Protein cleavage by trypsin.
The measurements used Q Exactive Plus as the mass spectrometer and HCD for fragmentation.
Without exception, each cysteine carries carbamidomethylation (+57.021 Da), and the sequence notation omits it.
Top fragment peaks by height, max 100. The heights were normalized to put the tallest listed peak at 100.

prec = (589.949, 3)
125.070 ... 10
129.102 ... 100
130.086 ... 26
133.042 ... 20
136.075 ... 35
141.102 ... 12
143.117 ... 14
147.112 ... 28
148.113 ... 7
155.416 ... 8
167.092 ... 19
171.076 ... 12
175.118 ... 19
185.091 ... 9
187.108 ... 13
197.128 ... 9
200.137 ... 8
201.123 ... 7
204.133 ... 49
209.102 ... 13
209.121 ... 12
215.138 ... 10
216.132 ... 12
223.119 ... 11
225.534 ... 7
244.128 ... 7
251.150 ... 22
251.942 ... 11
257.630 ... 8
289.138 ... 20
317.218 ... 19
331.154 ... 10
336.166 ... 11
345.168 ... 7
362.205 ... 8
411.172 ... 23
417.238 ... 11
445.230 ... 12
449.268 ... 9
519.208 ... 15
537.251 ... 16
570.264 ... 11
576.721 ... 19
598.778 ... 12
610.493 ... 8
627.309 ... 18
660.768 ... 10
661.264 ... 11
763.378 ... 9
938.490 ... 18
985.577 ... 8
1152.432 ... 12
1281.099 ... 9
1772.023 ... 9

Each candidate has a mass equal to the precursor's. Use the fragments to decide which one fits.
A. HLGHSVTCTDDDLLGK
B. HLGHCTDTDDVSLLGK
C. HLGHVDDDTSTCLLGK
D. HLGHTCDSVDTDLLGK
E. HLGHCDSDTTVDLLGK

The answer is B. Count of matched b and y ions: 6 for A, 10 for B, 6 for C, 7 for D and 6 for E.

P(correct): 0.99
Peak identities:
129.102: y1-H2O
204.133: y2
147.112: y1
130.086: y1-NH3
411.172: b7++
251.150: b2
133.042: imm C(cam)
576.721: b10++
317.218: y3
519.208: b9++
187.108: y2-NH3
445.230: b4
1152.432: b10
223.119: b4++
661.264: b12-H2O++ isotope
417.238: a4
660.768: b12-H2O++
148.113: y1 isotope